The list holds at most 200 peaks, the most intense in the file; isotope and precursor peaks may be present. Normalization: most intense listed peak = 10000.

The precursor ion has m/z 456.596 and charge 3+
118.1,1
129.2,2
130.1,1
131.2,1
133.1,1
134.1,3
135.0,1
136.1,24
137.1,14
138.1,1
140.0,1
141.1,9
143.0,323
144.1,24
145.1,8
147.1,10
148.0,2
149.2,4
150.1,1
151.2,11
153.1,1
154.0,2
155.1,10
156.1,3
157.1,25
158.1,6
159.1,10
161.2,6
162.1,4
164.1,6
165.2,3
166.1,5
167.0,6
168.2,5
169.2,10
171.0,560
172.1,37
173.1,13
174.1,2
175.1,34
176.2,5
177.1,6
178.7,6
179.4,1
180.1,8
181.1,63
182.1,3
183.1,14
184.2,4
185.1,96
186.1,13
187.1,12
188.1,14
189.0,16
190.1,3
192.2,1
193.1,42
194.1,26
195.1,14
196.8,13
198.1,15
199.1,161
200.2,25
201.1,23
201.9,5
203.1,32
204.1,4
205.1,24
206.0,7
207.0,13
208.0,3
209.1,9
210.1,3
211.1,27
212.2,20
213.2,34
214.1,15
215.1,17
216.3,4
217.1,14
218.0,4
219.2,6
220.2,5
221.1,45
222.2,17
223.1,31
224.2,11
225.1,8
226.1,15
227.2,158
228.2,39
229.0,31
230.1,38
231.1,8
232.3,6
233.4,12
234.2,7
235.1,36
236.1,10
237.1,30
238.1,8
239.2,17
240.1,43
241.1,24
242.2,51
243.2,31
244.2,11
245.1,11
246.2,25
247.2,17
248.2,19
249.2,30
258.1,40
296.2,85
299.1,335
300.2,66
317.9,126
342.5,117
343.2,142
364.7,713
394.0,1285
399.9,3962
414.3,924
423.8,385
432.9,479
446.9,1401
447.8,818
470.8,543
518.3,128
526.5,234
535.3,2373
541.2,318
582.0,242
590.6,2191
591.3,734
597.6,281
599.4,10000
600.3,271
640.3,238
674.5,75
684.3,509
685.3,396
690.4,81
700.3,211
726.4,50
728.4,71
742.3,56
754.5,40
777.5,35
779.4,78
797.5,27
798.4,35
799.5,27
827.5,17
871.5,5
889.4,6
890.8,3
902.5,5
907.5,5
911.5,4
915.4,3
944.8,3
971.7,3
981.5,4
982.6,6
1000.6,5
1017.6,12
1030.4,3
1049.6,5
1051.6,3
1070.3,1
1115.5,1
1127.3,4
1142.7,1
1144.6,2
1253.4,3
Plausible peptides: {"AVQELVHPVVDR[+6.0201]": "99%"}
Elemental formula: C54[13C]6H100N18O18
Calculated mass: 1366.7664 Da
Matched intensity: 76%
Protein match: CCR4-NOT transcription complex subunit 1 (CNOT1, A5YKK6)
Residues: 1400-1411
Observed mass: 1366.766 Da
Interpreted peaks:
ion	m/z
a2	143.0
b2	171.0
b3	299.1
y6²⁺	364.7
y10-H2O³⁺	394.0
y10³⁺	399.9
y7²⁺	414.3
y11³⁺	432.9
y8²⁺	470.8
y9-H2O²⁺	526.5
y9²⁺	535.3
b5	541.2
y10-H2O²⁺ or y10-NH3²⁺	590.6
y5	591.3
y10²⁺	599.4
b6	640.3

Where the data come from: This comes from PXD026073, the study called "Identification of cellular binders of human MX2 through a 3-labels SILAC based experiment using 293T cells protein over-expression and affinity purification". Sample: Homo sapiens. The study searches for cellular proteins that bind the interferon-induced antiviral protein MX2 in human 293T cells. Tagged MX2, MX1, the MX2 R11-13A mutant, GFP or GFP fused to the MX2 amino-terminal domain, or empty vector were over-expressed in cells labelled by 3-plex SILAC, affinity purified, pooled and compared by binding protein ratios. Recorded for this sample: strain: 293T; material: cell lysate; extract: streptavidin affinity purification. Protease used: trypsin. Acquisition was done on LTQ Orbitrap Velos. MS2 resolution: low (0.5 m/z tolerance).